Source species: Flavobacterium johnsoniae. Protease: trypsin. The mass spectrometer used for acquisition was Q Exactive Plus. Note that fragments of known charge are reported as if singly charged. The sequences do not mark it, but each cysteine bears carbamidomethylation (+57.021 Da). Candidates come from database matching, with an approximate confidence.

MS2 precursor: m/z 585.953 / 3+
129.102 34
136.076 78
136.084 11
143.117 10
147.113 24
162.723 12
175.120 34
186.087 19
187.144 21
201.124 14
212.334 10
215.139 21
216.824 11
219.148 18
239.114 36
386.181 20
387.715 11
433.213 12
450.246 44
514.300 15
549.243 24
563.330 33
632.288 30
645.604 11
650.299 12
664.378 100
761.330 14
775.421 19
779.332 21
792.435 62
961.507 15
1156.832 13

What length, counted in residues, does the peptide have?
Length: 14 residues.

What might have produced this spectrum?
HTFYTEGQQTLFQR (prob. 0.99)

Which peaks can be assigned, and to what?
{"immonium Y": 136.076, "y1": 175.120, "int GQ": 186.087, "int TL-28": 187.144, "int TL": 215.139, "b2": 239.114, "b3": 386.181, "y6-18(2+)": 387.715, "y3-17": 433.213, "y3": 450.246, "b4": 549.243, "y4": 563.330, "b5-18": 632.288, "b5": 650.299, "y5": 664.378, "b6-18": 761.330, "b6": 779.332, "y6": 792.435}

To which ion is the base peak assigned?
m/z 664.378 is due to y5, that is, the last 5 residues (TLFQR), charge 1+.

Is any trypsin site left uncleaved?
Zero missed sites.

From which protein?
Pectate lyase (BKM63_19780, A0A1J7CFQ0), residues 337 to 350.

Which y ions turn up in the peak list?
y1, y3, y4, y5 and y6.